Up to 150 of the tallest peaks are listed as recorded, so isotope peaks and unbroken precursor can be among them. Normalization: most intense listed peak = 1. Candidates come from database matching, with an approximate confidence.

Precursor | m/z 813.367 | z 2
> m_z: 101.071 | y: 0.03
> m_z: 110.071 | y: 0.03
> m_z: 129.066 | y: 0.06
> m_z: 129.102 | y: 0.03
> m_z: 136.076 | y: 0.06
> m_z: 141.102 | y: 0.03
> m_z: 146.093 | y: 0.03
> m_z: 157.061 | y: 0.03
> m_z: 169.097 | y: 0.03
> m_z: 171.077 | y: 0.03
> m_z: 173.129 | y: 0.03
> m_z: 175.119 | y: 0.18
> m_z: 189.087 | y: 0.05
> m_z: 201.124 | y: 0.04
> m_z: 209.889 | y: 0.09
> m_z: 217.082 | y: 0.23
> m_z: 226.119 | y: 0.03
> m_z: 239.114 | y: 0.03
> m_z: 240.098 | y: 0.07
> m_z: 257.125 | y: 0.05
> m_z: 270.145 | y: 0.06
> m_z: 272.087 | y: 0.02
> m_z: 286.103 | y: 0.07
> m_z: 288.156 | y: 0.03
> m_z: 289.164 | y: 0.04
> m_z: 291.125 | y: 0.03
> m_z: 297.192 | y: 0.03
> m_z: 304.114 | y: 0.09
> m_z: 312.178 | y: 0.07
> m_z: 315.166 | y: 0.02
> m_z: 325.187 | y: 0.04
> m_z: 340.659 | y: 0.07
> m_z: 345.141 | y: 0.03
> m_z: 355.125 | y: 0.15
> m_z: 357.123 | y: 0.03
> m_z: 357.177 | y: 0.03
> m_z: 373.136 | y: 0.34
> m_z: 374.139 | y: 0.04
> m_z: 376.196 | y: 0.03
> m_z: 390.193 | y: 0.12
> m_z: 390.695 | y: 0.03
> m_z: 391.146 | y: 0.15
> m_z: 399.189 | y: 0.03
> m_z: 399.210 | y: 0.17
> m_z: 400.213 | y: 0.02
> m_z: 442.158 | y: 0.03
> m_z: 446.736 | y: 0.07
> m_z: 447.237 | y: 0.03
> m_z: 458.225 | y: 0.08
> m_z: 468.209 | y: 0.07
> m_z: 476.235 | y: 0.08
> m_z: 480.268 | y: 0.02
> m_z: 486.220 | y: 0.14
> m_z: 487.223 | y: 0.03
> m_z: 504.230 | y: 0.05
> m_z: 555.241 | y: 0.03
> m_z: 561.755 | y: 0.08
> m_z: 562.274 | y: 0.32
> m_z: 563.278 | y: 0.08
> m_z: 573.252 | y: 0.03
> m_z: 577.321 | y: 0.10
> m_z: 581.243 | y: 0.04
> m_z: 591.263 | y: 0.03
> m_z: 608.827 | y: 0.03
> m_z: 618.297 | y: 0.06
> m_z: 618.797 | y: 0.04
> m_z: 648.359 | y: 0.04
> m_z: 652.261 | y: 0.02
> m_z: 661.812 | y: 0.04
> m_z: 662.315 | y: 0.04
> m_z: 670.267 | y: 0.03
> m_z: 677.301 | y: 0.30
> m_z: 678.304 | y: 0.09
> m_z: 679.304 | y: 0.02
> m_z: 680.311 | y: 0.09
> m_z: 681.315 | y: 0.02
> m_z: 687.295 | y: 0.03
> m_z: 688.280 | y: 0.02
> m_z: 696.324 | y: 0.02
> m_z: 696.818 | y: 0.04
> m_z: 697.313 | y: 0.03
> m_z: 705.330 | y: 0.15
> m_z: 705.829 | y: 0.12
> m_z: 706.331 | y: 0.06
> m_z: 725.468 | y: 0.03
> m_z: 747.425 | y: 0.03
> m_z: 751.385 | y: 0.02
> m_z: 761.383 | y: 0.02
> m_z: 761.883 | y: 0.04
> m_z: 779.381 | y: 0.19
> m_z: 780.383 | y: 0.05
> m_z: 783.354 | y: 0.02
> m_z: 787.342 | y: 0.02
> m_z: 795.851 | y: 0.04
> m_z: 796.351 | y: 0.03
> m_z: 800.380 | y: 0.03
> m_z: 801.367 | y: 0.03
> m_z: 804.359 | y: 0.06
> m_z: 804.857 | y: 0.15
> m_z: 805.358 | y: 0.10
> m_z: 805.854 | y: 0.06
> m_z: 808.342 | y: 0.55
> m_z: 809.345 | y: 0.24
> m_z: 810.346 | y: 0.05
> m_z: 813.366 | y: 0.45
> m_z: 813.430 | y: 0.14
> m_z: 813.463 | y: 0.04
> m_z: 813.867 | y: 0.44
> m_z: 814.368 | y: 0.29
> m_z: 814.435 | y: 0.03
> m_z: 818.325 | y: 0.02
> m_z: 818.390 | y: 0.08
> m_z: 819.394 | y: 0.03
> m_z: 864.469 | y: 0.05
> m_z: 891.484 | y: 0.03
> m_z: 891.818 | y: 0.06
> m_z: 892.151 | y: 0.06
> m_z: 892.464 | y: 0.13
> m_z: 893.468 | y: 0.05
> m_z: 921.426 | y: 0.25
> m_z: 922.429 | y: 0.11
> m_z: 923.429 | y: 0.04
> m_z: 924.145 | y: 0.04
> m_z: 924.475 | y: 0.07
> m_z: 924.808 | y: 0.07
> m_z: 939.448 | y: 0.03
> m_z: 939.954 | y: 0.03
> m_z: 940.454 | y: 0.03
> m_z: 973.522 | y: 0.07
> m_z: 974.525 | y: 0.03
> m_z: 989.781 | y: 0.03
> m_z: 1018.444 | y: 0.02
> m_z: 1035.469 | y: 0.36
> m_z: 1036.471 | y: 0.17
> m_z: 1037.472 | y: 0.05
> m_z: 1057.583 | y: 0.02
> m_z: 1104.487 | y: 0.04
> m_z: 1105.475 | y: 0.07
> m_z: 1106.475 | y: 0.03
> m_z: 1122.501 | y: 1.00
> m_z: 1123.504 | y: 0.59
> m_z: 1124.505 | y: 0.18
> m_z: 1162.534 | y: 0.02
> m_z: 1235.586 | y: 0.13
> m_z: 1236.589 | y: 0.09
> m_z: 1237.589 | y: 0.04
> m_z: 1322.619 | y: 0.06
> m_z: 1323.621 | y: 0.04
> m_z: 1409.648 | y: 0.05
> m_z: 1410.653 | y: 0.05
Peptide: TDSSISNLMDYSHR (high)
Bond coverage: 12 of 13 | Protein match: E3 ubiquitin-protein ligase MARCHF7 (MARCHF7, Q9H992) | Residues: 150-163
Annotated peaks:
1122.50 → y9
1123.50 → y9 M+1
808.34 → y6
813.37 → parent++
813.87 → parent++ M+1
1035.47 → y8
373.14 → b4-H2O
562.27 → y4
677.30 → y5
814.37 → parent++ M+2
921.43 → y7
809.35 → y6 M+1
217.08 → b2
175.12 → y1
1124.51 → y9 M+2
399.21 → y3
1036.47 → y8 M+1
705.33 → y12++
391.15 → b4
804.86 → parent-NH3++
486.22 → b5-H2O
1235.59 → y10
705.83 → y12++ M+1
922.43 → y7 M+1
805.36 → parent-NH3++ M+1
678.30 → y5 M+1
304.11 → b3
1236.59 → y10 M+1
476.24 → a5
818.39 → b8
561.76 → y9++
563.28 → y4 M+1
286.10 → b3-H2O
312.18 → y2
1105.48 → y9-NH3
270.15 → internal SSI-H2O
1322.62 → y11
706.33 → y12++ M+2
804.36 → parent-H2O++
136.08 → imm Y
805.85 → parent-NH3++ M+2
618.30 → y10++
504.23 → b5
1409.65 → y12
189.09 → a2
1410.65 → y12 M+1
810.35 → y6 M+2
1037.47 → y8 M+2
374.14 → b4-H2O M+1
696.82 → y12-NH3++
1323.62 → y11 M+1
662.32 → y11++ M+1
618.80 → y10++ M+1
923.43 → y7 M+2
1237.59 → y10 M+2
1104.49 → y9-H2O
201.12 → internal SI
661.81 → y11++
1106.48 → y9-NH3 M+1
819.39 → b8 M+1
573.25 → b6-H2O
288.16 → internal SSI
110.07 → imm H
591.26 → b6
487.22 → b5-H2O M+1
173.13 → internal SI-CO
687.30 → b7-H2O
800.38 → b8-H2O
801.37 → b8-NH3
679.30 → y5 M+2
696.32 → y12-H2O++
315.17 → internal ISN
1018.44 → y8-NH3
400.21 → y3 M+1
688.28 → b7-NH3

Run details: Sample source (organism): Homo sapiens. Experimental condition: strain: U2OS; material: cells; method: Q Exactive HF; fraction: F3. Digestion protease: trypsin. MS2 fragmentation method: HCD.